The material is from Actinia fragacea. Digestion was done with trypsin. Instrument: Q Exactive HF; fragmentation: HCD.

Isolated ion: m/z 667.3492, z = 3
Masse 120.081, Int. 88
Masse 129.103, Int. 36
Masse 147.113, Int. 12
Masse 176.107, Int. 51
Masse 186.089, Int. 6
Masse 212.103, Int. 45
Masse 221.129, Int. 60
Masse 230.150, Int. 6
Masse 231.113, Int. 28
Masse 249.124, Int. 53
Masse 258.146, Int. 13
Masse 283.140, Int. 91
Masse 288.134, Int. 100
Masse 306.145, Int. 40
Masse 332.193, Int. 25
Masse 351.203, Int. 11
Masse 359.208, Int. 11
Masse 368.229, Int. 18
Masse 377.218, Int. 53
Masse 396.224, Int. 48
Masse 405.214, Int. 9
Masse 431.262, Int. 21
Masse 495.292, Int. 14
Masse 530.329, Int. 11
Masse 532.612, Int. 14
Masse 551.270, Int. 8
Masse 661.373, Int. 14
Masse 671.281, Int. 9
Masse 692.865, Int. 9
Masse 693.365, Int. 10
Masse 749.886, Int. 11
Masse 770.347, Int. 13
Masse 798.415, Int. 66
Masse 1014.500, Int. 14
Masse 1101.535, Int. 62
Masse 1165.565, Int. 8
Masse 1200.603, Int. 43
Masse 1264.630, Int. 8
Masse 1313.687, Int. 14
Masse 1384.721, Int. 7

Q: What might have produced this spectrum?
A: FTGVPNALVSSEHMVVGQK
Reliability: 99%

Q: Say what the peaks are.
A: immonium F 120.081; y1-18 129.103; y1 147.113; internal NA 186.089; internal PN 212.103; a2 221.129; b2-18 231.113; b2 249.124; y2-17 258.146; internal PNA 283.140; b3-18 288.134; b3 306.145; y3 332.193; a4 377.218; internal PNAL 396.224; b4 405.214; y4 431.262; internal PNALV 495.292; y5 530.329; y10^2 551.270; y6 661.373; y13^2 692.865; y13^2 iso1 693.365; y14^2 749.886; y9 1014.500; y10 1101.535; y11 1200.603; y12 1313.687; y13 1384.721

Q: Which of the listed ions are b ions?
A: b2, b3 and b4.

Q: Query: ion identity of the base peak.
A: m/z 288.134 is labelled b3-18, which refers to the first 3 residues (FTG), charge 1+ after loss of water.

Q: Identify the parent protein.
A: Uncharacterized protein LOC116295464 (LOC116295464, A0A6P8HUT7, Actinia tenebrosa), residues 503 to 521.